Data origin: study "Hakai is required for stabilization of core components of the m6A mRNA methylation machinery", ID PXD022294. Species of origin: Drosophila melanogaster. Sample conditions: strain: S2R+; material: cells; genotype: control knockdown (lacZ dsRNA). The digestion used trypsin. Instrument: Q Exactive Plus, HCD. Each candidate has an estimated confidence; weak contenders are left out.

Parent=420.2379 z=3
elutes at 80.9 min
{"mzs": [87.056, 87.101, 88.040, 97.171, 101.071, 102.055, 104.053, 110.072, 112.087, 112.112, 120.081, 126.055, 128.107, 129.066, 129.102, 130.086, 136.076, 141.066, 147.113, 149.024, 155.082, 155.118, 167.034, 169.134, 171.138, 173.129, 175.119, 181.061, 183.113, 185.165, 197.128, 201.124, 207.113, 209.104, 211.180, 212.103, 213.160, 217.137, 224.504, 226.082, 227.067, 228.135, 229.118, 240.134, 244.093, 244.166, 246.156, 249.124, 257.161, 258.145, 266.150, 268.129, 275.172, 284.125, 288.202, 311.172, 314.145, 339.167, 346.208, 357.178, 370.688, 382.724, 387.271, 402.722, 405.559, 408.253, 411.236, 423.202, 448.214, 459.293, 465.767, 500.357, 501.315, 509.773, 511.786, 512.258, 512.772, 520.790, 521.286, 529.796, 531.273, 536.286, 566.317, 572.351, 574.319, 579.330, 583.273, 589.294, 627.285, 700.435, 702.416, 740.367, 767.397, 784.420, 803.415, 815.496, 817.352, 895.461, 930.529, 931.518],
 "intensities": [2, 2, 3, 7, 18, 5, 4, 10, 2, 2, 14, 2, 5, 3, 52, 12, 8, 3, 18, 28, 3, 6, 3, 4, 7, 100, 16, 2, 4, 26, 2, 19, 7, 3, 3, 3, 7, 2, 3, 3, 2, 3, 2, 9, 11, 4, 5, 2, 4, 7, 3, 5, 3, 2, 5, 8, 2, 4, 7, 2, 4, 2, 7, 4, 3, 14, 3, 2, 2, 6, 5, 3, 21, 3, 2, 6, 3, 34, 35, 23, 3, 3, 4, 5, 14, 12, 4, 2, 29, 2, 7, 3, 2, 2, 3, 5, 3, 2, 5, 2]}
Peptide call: TVQDLKDLAQK (prob. 99%)
Elemental formula: C54H95N15O19; Mass error: -0.8 ppm; Intensity explained: 53%; Bonds covered: 10 of 10; Protein: transketolase (Tkt, Q9VHN7); Neutral mass: 1257.692 Da
Matched peaks: 88.040 [imm(D)], 101.071 [imm(Q)], 129.102 [y1-H2O], 130.086 [y1-NH3], 147.113 [y1], 173.129 [a2], 183.113 [b2-H2O], 201.124 [b2], 228.135 [VQ internal], 229.118 [DL internal], 244.093 [QD internal], 257.161 [y2-H2O], 258.145 [y2-NH3], 275.172 [y2], 311.172 [b3-H2O], 346.208 [y3], 357.178 [QDL internal], 408.253 [y7^2], 459.293 [y4], 465.767 [y8^2], 520.790 [y9-H2O^2], 521.286 [y9-NH3^2], 529.796 [y9^2], 574.319 [y5], 579.330 [y10^2], 702.416 [y6], 815.496 [y7], 930.529 [y8]